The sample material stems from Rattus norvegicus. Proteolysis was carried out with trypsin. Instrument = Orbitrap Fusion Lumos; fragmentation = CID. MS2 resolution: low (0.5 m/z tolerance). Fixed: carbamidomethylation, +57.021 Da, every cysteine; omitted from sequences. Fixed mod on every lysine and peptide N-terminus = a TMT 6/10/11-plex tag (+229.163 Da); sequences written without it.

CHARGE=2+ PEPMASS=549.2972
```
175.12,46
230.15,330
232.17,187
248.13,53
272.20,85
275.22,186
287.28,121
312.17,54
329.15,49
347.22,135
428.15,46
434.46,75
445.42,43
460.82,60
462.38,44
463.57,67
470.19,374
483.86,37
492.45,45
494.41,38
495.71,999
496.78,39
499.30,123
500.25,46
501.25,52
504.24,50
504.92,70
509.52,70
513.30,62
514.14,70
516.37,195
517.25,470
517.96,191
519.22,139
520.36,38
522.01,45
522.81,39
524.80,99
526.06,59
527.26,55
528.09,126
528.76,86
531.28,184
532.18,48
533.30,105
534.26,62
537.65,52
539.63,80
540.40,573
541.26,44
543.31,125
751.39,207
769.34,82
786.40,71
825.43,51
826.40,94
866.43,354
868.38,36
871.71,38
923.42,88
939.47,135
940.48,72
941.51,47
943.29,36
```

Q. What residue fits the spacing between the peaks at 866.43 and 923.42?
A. With a residue mass of 57.02, glycine (G) matches the gap of 56.99.

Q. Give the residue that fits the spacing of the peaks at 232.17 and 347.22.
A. Gap 115.05: aspartate (D), residue mass 115.03.

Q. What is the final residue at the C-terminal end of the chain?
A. Arginine (R).

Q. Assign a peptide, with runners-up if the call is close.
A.
1) VVAHDDGR | secure, 99%

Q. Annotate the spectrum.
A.
- precursor-H2O^2, 540.40
- b6, 866.43
- b5, 751.39
- y2, 232.17
- y3, 347.22
- b3, 499.30
- b7, 923.42
- y7, 769.34
- b3 isotope, 500.25
- y1, 175.12

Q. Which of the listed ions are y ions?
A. y1, y2, y3 and y7.

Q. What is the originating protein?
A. Fascin (Fscn1, P85845), residues 93 to 100.

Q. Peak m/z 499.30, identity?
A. What appears at m/z 499.30 is b3, namely the first 3 residues (VVA), charge 1+.